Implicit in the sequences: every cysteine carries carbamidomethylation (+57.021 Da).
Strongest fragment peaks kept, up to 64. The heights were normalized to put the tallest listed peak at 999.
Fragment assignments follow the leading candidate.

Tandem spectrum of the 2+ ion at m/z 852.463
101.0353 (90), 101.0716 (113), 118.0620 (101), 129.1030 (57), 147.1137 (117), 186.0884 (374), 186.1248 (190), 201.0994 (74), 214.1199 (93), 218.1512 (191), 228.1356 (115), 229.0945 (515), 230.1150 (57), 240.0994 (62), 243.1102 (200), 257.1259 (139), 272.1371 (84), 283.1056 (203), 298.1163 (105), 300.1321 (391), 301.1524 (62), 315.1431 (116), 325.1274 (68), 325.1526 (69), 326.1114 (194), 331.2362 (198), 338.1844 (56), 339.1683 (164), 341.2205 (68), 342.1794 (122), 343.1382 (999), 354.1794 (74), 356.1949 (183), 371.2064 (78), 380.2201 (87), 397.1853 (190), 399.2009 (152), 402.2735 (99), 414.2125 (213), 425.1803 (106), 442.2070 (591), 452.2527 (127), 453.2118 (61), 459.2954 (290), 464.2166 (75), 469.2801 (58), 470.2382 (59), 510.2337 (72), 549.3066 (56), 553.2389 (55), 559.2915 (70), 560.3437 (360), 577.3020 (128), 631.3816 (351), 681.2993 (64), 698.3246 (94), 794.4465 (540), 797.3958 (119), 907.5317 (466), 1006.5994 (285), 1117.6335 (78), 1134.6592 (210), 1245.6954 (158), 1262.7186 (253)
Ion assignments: 147.1137 y1, 218.1512 y2, 331.2362 y3, 402.2735 y4, 459.2954 y5, 560.3437 y6, 631.3816 y7, 794.4465 y8, 907.5317 y9, 1006.5994 y10, 1134.6592 y11, 1262.7186 y12, 101.0353 b1, 229.0945 b2, 343.1382 b3, 442.2070 b4, 698.3246 b6, 797.3958 b7, 129.1030 y1-H2O, 1117.6335 y11-NH3, 1245.6954 y12-NH3, 325.1274 b3-H2O, 326.1114 b3-NH3, 425.1803 b4-NH3, 553.2389 b5-NH3, 681.2993 b6-NH3, 201.0994 a2, 315.1431 a3, 414.2125 a4, 186.1248 internal-NV-CO, 214.1199 internal-NV, 228.1356 internal-VQ, 230.1150 internal-ATG, 243.1102 internal-QN, 257.1259 internal-QQ, 301.1524 internal-ATGA, 341.2205 internal-QVI, 342.1794 internal-QNV, 356.1949 internal-VQQ, 469.2801 internal-QQVI, 470.2382 internal-QNVQ, 101.0716 Imm-Q
Match: [Carbamyl]-GQNVQQVIYATGALAK (firm, 99%)
Mods: carbamylation on the N-terminus
Molecular formula: C74H122N22O24
Share of listed intensity explained: 75%
Cleavages seen: 15 of 15
Species: Homo sapiens
Measured neutral mass: 1702.911 Da

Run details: Organism: Homo sapiens. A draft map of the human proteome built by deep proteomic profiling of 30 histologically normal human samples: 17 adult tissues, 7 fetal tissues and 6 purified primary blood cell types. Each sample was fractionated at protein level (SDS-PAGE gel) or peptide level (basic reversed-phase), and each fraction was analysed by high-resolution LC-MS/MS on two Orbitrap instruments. Proteins were cut into peptides with trypsin. The fragmentation method was HCD.